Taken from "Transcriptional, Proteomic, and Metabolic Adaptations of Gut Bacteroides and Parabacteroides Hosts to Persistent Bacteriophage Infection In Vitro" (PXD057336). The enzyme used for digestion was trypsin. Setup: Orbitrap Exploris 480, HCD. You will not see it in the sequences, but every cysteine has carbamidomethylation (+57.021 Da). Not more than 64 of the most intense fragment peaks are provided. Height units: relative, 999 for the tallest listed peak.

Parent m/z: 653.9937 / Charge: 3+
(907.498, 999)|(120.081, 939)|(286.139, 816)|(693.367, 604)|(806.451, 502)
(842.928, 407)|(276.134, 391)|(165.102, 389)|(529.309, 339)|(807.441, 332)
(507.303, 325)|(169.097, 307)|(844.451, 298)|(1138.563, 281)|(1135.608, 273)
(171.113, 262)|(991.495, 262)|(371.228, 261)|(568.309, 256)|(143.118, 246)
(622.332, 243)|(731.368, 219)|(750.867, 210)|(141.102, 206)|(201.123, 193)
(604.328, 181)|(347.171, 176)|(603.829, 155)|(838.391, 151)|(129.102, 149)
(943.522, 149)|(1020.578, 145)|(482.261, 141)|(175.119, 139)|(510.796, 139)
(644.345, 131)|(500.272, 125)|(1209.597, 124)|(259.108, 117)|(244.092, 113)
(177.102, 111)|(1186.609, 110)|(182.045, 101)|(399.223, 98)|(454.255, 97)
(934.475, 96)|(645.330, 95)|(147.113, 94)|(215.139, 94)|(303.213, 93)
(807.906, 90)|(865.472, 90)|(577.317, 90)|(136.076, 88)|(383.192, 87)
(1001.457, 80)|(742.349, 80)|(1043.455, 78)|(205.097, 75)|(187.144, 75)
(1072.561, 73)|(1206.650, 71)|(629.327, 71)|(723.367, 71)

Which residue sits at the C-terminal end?
The residue is arginine (R).

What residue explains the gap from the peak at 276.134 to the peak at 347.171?
The separation is 71.037, consistent with alanine (A) at residue mass 71.037.

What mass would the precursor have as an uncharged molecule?
Applying (m/z − 1.00728) × 3 yields 1958.959 Da.

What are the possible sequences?
FQAINEANEVLSDPEKR
Certainty: 0.99

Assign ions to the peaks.
- imm(F), 120.081
- y1+, 175.119
- b2-NH3+, 259.108
- b2+, 276.134
- y2+, 303.213
- b3+, 347.171
- y4+, 529.309
- y11++, 629.327
- y6+, 731.368
- y13-NH3++, 742.349
- y13++, 750.867
- y15++, 842.928
- y7+, 844.451
- y8+, 943.522
- y9+, 1072.561
- y10+, 1186.609

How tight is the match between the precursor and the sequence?
The error is -5.4 ppm, given a calculated m/z of 653.9972.

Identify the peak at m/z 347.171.
The peak at m/z 347.171 is b3+: the first 3 residues (FQA), charge 1+.

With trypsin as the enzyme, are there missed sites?
1 missed, following K16.